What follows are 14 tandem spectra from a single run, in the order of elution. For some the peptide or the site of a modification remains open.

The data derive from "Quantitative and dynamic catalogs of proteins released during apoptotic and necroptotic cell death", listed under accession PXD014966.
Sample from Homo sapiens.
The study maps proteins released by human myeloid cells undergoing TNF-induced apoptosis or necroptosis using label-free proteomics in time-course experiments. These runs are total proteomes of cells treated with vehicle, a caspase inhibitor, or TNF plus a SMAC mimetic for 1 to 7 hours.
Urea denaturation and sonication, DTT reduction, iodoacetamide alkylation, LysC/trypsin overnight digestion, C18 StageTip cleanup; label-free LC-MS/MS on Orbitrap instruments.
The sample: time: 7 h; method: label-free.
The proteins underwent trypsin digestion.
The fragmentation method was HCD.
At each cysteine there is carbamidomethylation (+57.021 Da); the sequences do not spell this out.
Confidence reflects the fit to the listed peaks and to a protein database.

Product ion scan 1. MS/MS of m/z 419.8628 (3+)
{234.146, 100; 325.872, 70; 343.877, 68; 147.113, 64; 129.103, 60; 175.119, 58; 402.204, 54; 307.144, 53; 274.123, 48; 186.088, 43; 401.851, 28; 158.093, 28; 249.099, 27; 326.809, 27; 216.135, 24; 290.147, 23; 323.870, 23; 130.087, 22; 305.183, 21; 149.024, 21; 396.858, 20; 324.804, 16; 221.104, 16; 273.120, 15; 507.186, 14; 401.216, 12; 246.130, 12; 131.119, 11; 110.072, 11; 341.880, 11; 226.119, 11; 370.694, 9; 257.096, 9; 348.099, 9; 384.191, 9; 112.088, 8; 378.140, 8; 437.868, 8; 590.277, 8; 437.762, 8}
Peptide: no peptide assigned

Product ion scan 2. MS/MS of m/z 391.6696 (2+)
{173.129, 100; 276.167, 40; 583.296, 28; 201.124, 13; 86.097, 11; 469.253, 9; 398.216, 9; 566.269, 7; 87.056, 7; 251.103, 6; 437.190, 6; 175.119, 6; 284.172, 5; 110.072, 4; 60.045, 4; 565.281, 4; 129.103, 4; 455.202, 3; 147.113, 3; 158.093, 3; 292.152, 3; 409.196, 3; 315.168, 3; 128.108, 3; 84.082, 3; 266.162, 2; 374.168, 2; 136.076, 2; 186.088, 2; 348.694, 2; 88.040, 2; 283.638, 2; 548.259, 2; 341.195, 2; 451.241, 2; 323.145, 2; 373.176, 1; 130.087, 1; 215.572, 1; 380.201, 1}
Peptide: not identified
Several fragments fit a peptide of similar m/z: SINAGGHK/2 at m/z 392.21, with 147.113 is y1, 201.124 is b2, 284.172 is y2, 315.168 is b3, 341.195 is y3, 398.216 is y4, 469.253 is y5, 583.296 is y6

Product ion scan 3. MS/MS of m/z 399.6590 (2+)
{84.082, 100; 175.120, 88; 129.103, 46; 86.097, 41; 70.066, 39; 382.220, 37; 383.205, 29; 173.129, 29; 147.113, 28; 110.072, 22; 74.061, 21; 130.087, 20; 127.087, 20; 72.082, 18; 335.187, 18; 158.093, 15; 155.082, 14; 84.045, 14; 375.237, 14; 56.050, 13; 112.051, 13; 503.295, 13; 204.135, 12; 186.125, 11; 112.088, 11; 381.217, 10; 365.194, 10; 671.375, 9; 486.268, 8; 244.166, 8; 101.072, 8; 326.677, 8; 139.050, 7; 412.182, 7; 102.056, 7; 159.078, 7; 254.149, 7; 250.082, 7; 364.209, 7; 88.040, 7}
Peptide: no reliable match

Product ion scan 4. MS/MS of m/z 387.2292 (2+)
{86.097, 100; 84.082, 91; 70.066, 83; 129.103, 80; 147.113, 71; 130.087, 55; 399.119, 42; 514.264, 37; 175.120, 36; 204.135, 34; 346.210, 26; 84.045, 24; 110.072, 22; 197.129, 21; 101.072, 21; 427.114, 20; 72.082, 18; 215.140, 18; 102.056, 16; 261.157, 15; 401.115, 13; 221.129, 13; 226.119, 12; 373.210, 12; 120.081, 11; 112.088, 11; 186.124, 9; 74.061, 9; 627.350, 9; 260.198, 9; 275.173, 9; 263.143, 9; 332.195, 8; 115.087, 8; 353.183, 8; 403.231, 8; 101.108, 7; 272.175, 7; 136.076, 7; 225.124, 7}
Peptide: IKEAANK
ID confidence: fair, 75%
Lower-ranked matches: none in contention
Peak identities:
{86.097, 100 <imm. L/I>; 84.082, 91 <imm. K-NH3>; 70.066, 83 <n/a>; 129.103, 80 <y1-H2O>; 147.113, 71 <y1>; 130.087, 55 <y1-NH3>; 399.119, 42 <n/a>; 514.264, 37 <y5-H2O>; 175.120, 36 <n/a>; 204.135, 34 <n/a>; 346.210, 26 <n/a>; 84.045, 24 <imm. E-H2O>; 110.072, 22 <n/a>; 197.129, 21 <n/a>; 101.072, 21 <n/a>; 427.114, 20 <n/a>; 72.082, 18 <n/a>; 215.140, 18 <n/a>; 102.056, 16 <imm. E>; 261.157, 15 <y2>; 401.115, 13 <n/a>; 221.129, 13 <n/a>; 226.119, 12 <n/a>; 373.210, 12 <n/a>; 120.081, 11 <n/a>; 112.088, 11 <n/a>; 186.124, 9 <n/a>; 74.061, 9 <n/a>; 627.350, 9 <b6>; 260.198, 9 <n/a>; 275.173, 9 <n/a>; 263.143, 9 <n/a>; 332.195, 8 <y3>; 115.087, 8 <n/a>; 353.183, 8 <n/a>; 403.231, 8 <y4>; 101.108, 7 <imm. K>; 272.175, 7 <n/a>; 136.076, 7 <n/a>; 225.124, 7 <n/a>}

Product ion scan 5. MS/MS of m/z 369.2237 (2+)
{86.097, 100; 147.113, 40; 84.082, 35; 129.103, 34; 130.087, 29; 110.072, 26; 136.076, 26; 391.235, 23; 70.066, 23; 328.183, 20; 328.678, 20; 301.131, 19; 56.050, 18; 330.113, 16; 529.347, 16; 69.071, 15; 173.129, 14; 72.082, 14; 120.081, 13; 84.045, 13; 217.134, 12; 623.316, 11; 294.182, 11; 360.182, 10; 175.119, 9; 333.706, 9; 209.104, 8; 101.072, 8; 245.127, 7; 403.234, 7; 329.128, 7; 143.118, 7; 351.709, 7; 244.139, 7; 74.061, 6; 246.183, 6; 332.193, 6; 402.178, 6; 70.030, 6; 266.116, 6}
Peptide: unidentified

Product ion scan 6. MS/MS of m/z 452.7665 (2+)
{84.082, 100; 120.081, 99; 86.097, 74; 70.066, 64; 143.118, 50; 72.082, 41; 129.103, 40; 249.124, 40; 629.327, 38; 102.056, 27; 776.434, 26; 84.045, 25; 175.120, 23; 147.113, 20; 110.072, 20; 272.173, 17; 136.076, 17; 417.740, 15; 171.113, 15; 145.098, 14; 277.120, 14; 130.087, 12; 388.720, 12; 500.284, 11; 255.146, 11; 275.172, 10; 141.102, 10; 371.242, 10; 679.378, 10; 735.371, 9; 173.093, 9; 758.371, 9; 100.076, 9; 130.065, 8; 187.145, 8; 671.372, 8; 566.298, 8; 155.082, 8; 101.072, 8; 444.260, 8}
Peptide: KPLDLYR
ID confidence: fair, 75%
Lower-ranked matches: none in contention
Peak identities:
{84.082, 100 <imm. K-NH3>; 120.081, 99 <n/a>; 86.097, 74 <imm. L/I>; 70.066, 64 <imm. P>; 143.118, 50 <n/a>; 72.082, 41 <n/a>; 129.103, 40 <n/a>; 249.124, 40 <n/a>; 629.327, 38 <n/a>; 102.056, 27 <n/a>; 776.434, 26 <y6>; 84.045, 25 <n/a>; 175.120, 23 <y1>; 147.113, 20 <n/a>; 110.072, 20 <n/a>; 272.173, 17 <n/a>; 136.076, 17 <imm. Y>; 417.740, 15 <n/a>; 171.113, 15 <n/a>; 145.098, 14 <n/a>; 277.120, 14 <n/a>; 130.087, 12 <n/a>; 388.720, 12 <y6^2+>; 500.284, 11 <n/a>; 255.146, 11 <n/a>; 275.172, 10 <b5-H2O^2+>; 141.102, 10 <n/a>; 371.242, 10 <n/a>; 679.378, 10 <y5>; 735.371, 9 <n/a>; 173.093, 9 <n/a>; 758.371, 9 <n/a>; 100.076, 9 <n/a>; 130.065, 8 <n/a>; 187.145, 8 <n/a>; 671.372, 8 <n/a>; 566.298, 8 <y4>; 155.082, 8 <n/a>; 101.072, 8 <n/a>; 444.260, 8 <parent-NH3^2+>}
Another precursor seems to contribute: FEEEVPR/2 at m/z 453.22, with 272.173 is y2, 277.120 is b2, 371.242 is y3, 500.284 is y4, 629.327 is y5, 758.371 is y6

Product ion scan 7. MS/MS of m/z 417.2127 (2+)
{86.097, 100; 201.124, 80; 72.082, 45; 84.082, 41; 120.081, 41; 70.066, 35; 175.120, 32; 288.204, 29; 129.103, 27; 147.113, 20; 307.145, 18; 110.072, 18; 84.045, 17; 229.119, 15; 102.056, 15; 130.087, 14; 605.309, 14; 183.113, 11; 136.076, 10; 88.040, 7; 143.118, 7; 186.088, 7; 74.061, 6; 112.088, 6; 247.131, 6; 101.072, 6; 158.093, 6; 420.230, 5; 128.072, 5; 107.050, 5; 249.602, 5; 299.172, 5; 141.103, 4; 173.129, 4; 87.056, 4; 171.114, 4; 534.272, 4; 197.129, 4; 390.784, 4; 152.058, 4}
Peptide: DLANICK
ID confidence: good, 90%
Lower-ranked matches: none in contention
Intensity explained: 53%
Bonds covered: 5 of 6
Peak identities:
{86.097, 100 <imm. L/I>; 201.124, 80 <a2>; 72.082, 45 <n/a>; 84.082, 41 <imm. K-NH3>; 120.081, 41 <n/a>; 70.066, 35 <n/a>; 175.120, 32 <n/a>; 288.204, 29 <n/a>; 129.103, 27 <y1-H2O>; 147.113, 20 <y1>; 307.145, 18 <y2>; 110.072, 18 <n/a>; 84.045, 17 <n/a>; 229.119, 15 <b2>; 102.056, 15 <n/a>; 130.087, 14 <y1-NH3>; 605.309, 14 <y5>; 183.113, 11 <n/a>; 136.076, 10 <n/a>; 88.040, 7 <a1>; 143.118, 7 <n/a>; 186.088, 7 <int AN>; 74.061, 6 <n/a>; 112.088, 6 <n/a>; 247.131, 6 <n/a>; 101.072, 6 <n/a>; 158.093, 6 <int AN-CO>; 420.230, 5 <y3>; 128.072, 5 <n/a>; 107.050, 5 <n/a>; 249.602, 5 <n/a>; 299.172, 5 <int LAN>; 141.103, 4 <n/a>; 173.129, 4 <n/a>; 87.056, 4 <imm. N>; 171.114, 4 <n/a>; 534.272, 4 <y4>; 197.129, 4 <n/a>; 390.784, 4 <n/a>; 152.058, 4 <n/a>}

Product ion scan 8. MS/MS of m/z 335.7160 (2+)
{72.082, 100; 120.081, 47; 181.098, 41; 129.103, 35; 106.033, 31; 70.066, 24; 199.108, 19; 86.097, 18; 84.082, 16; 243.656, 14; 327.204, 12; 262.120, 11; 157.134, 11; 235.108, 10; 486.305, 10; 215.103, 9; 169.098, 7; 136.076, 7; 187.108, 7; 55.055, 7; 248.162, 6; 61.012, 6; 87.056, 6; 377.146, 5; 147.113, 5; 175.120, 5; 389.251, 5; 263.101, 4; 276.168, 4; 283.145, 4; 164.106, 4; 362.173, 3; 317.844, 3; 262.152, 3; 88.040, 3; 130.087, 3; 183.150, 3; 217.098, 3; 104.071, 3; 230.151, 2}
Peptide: no peptide assigned

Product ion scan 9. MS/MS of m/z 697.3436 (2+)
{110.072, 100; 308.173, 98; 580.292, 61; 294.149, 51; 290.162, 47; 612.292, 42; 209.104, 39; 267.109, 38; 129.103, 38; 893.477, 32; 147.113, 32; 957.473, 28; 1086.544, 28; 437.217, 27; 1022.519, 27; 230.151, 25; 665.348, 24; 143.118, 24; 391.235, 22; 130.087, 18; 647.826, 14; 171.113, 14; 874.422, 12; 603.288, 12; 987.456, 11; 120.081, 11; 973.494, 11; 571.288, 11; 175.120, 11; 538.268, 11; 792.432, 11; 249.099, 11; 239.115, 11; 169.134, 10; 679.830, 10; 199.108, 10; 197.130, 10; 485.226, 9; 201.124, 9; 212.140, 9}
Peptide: no reliable match

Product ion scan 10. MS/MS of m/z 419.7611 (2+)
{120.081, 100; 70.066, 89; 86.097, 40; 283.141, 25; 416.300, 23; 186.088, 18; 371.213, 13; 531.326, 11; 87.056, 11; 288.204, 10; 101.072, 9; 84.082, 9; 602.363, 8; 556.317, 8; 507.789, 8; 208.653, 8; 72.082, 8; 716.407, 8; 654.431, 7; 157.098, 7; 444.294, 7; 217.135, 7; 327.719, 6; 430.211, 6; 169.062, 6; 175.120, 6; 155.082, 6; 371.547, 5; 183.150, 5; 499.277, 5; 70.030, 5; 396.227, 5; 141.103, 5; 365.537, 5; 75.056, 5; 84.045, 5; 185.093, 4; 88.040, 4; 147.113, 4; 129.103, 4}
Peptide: unassigned
Several fragments fit a peptide of similar m/z: FPGQLNADLRK/3 at m/z 420.23, with 147.113 is y1, 416.300 is y3, 430.211 is b4, 531.326 is y4, 602.363 is y5, 716.407 is y6

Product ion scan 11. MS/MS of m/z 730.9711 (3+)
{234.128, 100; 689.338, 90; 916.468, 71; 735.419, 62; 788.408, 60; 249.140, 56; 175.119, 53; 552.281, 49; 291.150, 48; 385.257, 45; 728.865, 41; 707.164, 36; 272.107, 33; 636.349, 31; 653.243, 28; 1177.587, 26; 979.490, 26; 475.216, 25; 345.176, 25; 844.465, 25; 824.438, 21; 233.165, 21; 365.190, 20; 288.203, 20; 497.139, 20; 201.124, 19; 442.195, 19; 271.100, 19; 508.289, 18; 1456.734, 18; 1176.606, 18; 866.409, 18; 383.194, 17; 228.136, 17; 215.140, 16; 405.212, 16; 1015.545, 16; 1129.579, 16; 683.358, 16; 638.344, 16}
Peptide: unidentified

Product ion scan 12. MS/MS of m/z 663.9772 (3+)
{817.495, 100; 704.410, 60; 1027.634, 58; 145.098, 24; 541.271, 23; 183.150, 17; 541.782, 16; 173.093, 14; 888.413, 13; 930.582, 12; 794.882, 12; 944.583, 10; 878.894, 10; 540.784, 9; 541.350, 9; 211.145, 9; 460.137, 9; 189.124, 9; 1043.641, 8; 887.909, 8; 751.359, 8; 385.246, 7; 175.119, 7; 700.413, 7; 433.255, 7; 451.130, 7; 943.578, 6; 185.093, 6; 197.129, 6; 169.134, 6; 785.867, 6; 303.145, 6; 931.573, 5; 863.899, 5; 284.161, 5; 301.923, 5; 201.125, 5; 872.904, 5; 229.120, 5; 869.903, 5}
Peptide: not identified

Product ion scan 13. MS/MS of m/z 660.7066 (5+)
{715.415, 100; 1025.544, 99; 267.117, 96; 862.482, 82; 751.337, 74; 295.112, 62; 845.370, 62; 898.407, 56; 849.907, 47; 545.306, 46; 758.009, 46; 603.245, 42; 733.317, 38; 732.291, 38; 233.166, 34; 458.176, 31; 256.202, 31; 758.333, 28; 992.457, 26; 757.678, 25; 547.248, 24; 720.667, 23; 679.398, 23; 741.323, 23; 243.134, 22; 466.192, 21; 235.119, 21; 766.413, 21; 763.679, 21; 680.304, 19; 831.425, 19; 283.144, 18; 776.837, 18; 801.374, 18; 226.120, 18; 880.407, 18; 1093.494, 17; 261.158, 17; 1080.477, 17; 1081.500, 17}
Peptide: no confident match

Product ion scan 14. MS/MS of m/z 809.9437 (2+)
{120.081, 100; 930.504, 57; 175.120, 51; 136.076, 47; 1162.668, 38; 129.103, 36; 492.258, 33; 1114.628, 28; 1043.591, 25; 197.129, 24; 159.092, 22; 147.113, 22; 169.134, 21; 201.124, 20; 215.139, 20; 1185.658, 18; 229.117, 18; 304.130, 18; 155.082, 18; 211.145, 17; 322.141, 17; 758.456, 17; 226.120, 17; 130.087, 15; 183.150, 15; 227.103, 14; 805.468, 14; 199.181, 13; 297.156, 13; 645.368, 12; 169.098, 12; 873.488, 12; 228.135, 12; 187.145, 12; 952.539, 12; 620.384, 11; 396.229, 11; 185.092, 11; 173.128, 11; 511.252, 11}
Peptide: unidentified